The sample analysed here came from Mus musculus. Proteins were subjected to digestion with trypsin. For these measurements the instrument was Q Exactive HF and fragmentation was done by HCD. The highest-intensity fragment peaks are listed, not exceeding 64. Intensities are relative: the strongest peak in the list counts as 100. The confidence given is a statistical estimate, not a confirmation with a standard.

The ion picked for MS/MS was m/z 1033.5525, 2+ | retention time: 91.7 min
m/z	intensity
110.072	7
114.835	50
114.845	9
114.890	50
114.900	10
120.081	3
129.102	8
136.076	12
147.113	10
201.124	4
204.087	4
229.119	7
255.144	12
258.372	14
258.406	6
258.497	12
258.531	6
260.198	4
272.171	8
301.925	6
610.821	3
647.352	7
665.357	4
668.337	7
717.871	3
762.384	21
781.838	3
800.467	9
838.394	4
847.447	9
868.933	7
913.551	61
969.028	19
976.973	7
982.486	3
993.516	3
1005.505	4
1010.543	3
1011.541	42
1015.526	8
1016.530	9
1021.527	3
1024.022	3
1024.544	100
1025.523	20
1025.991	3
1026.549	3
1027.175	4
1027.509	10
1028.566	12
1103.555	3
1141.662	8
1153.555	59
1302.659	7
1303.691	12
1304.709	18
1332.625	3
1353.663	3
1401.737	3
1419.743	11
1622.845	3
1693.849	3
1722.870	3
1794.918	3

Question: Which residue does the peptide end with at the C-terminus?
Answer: That is arginine (R).

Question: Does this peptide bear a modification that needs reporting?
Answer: Negative.

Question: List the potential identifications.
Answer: EVVYRDYIDISVAVATPR
Assignment confidence: 99%
Other contenders: none in contention

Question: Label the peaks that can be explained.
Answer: 136.08: imm Y, 201.12: a2, 229.12: b2, 255.14: y2-NH3, 272.17: y2, 647.35: b5, 668.34: b11-H2O^2, 717.87: b12-H2O^2, 762.38: b6, 800.47: y8, 847.45: b15^2, 913.55: y9, 969.03: y17^2, 1011.54: y10-NH3, 1024.54: parent-H2O^2, 1028.57: y10, 1141.66: y11, 1153.56: b9, 1304.71: y12, 1353.66: b11, 1401.74: y13-H2O, 1419.74: y13, 1622.85: b14, 1693.85: b15, 1794.92: b16

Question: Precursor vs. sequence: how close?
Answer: With a calculated m/z of 1033.5495, the error comes to +2.9 ppm.

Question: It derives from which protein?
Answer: Dihydrolipoyllysine-residue succinyltransferase component of 2-oxoglutarate dehydrogenase complex, mitochondrial (Dlst, Q9D2G2), residues 309 to 326.

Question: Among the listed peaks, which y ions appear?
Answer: y2, y8, y9, y10, y11, y12, y13 and y17.